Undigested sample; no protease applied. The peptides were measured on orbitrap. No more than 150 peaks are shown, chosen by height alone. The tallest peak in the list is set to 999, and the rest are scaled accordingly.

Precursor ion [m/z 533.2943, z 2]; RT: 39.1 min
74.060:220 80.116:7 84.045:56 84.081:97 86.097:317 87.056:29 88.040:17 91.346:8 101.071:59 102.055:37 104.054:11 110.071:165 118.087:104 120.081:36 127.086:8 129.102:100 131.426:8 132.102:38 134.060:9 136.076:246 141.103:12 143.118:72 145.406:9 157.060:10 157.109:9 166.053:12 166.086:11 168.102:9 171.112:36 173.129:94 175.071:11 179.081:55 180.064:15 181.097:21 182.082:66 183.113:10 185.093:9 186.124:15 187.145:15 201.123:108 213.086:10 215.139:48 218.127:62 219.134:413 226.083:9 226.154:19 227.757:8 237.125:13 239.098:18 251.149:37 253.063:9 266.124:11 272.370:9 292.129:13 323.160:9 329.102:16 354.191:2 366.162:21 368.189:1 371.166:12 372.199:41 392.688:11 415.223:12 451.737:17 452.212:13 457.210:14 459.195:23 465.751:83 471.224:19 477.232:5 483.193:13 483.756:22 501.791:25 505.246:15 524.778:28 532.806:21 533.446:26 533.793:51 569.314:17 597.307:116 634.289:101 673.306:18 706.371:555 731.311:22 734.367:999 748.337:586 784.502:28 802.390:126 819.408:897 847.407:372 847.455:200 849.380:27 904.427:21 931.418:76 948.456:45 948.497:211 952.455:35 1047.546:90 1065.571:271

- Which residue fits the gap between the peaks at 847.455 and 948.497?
  The difference is 101.042, which corresponds to threonine (T), residue mass 101.048.

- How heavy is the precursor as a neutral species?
  1064.574 Da, where the mass equals 2 times (m/z − 1.00728).

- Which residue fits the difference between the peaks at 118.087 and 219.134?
  The residue mass of threonine (T) is 101.048, which matches the gap of 101.047.

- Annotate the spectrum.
  118.09: y_1 +V, 219.13: y_2 +T, 372.20: b_3 +SQR, 597.31: b_6 +PGA, 734.37: b_7 +H, 847.46: b_8 +L, 948.50: b_9 +T, 201.12: y_2-H2O, 354.19: b_3-H2O, 415.22: b_8-H2O++, 465.75: b_9-H2O++, 569.31: a_6, 706.37: a_7, 524.78: precursor-NH3++, 1065.57: precursor, 266.12: int GAH, 74.06: imm T, 84.05: imm Q-NH3, 86.10: imm L/I, 101.07: imm Q, 110.07: imm H

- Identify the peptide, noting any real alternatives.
  SQRPGAHLTV - 0.98

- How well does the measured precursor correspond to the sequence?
  The calculated value is m/z 533.2936, and the resulting error is +1.3 ppm.

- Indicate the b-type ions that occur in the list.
  b3, b6, b7, b8 and b9.